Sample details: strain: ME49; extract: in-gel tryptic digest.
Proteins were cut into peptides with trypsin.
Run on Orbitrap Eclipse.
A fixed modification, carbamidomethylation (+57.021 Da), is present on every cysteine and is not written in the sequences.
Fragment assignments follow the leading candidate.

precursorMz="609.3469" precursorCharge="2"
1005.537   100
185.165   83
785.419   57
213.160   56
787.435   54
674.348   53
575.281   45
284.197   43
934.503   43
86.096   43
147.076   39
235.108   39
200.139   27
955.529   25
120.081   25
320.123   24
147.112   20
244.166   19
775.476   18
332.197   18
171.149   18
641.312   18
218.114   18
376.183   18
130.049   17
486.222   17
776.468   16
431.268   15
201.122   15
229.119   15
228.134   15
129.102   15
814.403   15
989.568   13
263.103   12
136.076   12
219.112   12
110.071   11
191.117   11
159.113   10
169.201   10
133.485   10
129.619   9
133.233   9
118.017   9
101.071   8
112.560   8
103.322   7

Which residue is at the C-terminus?
Lysine [K].

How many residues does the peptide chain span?
Residue count: 11.

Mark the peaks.
147.11 y1, 376.18 y3, 575.28 y5, 674.35 y6, 787.44 y7, 934.50 y8, 1005.54 y9, 213.16 b2, 284.20 b3, 431.27 b4, 129.10 y1-H2O, 185.17 a2, 191.12 internal AF-CO, 219.11 internal AF, 332.20 internal IAF, 86.10 imm L/I, 101.07 imm Q, 120.08 imm F

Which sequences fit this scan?
- VIAFLVAQNDK, secure

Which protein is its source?
Acetyltransferase, GNAT family protein (TGME49_219250, S8FZH0), residues 405 to 415.